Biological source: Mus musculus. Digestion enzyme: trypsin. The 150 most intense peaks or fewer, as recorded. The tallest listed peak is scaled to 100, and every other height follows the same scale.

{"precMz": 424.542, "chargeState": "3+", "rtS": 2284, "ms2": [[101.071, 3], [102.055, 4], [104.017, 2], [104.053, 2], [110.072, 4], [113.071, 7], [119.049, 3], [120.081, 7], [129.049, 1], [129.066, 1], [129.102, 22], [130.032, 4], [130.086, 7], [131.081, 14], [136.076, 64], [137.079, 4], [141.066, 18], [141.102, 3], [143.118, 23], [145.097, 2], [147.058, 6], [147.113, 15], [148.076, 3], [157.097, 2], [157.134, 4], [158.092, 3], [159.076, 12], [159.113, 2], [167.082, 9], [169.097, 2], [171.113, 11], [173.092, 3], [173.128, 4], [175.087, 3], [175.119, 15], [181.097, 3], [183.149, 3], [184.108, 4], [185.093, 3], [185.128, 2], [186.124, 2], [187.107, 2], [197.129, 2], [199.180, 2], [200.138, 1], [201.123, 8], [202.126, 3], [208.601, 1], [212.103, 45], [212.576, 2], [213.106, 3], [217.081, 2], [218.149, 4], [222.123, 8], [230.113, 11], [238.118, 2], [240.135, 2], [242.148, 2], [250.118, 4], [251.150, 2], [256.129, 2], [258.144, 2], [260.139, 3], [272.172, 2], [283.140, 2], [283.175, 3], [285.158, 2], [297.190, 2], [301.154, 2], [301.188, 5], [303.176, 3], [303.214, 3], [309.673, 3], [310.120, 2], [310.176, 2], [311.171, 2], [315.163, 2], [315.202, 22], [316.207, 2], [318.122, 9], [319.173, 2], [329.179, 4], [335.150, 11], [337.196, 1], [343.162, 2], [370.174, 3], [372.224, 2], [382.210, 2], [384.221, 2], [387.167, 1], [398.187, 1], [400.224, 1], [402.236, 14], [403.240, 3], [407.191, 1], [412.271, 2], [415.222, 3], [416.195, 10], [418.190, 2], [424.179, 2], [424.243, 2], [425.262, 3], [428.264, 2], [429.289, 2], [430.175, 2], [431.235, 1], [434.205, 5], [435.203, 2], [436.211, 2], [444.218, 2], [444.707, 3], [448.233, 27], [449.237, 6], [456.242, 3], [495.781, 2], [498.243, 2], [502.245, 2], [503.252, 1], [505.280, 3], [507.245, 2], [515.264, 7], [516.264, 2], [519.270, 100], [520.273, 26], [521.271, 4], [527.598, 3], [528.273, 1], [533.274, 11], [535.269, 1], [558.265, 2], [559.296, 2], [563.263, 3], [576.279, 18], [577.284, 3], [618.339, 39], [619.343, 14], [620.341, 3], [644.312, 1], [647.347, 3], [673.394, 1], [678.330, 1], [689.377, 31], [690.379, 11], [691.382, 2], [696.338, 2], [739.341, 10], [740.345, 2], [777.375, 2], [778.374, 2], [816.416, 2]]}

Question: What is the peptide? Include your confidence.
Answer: KSMSVYC(pam)SPAK
Confidence: 0.90
Close rivals: n/a

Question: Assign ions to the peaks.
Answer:
136.08  imm. Y
129.10  y1-H2O
315.20  y3
576.28  y5
147.11  y1
402.24  y4
533.27  b5
416.20  b4-H2O
739.34  y6
201.12  y2-NH3
130.09  y1-NH3
515.26  b5-H2O
434.21  b4
218.15  y2
137.08  imm. Y isotope
577.28  y5 isotope
505.28  a5
370.17  y6++
202.13  y2-NH3 isotope
403.24  y4 isotope
384.22  y4-H2O
740.35  y6 isotope
297.19  y3-H2O
256.13  SPA internal
696.34  b6
238.12  SPA-H2O internal
516.26  b5-H2O isotope
316.21  y3 isotope
558.27  y5-H2O
430.18  C(pam)SPA internal
104.05  imm. M
200.14  y2-H2O
208.60  b4-H2O++
678.33  b6-H2O

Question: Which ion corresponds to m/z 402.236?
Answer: m/z 402.236 is due to y4, that is, the last 4 residues (SPAK), charge 1+.

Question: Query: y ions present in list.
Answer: y1, y2, y3, y4, y5 and y6.